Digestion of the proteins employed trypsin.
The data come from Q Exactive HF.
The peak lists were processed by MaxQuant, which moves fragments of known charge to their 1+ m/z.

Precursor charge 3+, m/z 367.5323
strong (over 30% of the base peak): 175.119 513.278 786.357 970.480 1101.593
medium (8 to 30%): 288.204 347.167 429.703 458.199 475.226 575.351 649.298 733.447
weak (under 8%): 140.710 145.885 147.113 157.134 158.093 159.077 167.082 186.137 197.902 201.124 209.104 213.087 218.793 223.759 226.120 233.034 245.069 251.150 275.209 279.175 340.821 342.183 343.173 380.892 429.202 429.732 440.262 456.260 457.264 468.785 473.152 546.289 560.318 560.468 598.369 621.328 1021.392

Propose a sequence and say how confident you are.
RGEIGLQGDR [99%]

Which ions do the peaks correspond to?
513.28 b5
175.12 y1
475.23 y4
458.20 y4-NH3
347.17 y3
343.17 b3
456.26 b4
158.09 y1-NH3
186.14 a2

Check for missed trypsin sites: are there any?
Number missed: 1, directly after R1.